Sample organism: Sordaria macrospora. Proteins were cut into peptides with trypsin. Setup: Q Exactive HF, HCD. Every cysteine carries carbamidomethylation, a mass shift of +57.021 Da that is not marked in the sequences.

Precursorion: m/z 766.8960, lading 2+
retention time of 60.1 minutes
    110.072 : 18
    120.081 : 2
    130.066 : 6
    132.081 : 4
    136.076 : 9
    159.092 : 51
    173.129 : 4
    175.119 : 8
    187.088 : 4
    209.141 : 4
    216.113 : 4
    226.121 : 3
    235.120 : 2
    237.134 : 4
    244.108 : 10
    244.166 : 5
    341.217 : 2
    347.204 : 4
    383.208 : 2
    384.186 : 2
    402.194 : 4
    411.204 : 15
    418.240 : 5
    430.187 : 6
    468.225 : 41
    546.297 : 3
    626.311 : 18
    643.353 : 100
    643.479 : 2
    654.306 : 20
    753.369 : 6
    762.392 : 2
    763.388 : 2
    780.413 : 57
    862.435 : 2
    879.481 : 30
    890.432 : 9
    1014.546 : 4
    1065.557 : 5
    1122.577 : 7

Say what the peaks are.
immonium H (110.072); immonium W (159.092); y1+ (175.119); internal VH-CO (209.141); internal WG-CO (216.113); internal PQ (226.121); internal HP (235.120); internal VH (237.134); internal WG (244.108); y3+ (347.204); a3+ (383.208); b3+ (411.204); y4+ (418.240); internal WGW (430.187); b4+ (468.225); y5+ (546.297); a5+ (626.311); y6+ (643.353); b5+ (654.306); b6+ (753.369); y7-NH3+ (763.388); y7+ (780.413); a7+ (862.435); y8+ (879.481); b7+ (890.432); y9+ (1065.557); y10+ (1122.577)

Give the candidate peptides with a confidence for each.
{"[-17.0265]-QLWGWVHPQATAR": "secure"}

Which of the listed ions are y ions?
y1, y3, y4, y5, y6, y7, y8, y9 and y10.

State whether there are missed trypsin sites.
Count: 0.

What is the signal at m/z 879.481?
The ion at m/z 879.481 is y8+, corresponding to the last 8 residues (VHPQATAR), charge 1+.